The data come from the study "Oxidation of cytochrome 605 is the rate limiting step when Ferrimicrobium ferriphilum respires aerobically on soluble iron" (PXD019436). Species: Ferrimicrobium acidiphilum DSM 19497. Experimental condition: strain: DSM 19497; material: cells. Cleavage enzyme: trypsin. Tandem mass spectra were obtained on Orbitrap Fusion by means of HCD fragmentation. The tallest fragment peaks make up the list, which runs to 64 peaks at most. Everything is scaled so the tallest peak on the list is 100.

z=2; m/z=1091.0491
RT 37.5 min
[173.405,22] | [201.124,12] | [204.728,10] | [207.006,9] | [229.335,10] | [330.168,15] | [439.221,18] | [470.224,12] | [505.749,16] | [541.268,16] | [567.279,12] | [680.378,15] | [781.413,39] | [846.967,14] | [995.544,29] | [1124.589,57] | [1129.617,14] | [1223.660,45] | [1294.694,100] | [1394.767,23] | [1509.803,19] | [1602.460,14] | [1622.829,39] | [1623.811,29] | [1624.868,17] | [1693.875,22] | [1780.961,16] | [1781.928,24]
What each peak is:
m/z 439.221: y3
m/z 567.279: y4
m/z 781.413: y6
m/z 995.544: y8
m/z 1124.589: y9
m/z 1223.660: y10
m/z 1294.694: y11
m/z 1622.829: y14
m/z 1693.875: y15
m/z 201.124: b2
m/z 330.168: b3
m/z 470.224: b5-H2O
m/z 541.268: b6-H2O
Peptide call: SLEASANDVAVETITLQYEK
Estimated confidence: 0.99
Modified residues: none | Calculated monoisotopic mass: 2180.0849 Da | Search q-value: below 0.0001 | Cleavage: one end was not made by the enzyme | Stretches of unproven order: S1-L2, A4-S5, N7-V9, T13-I14, T15-L16, Y18-K20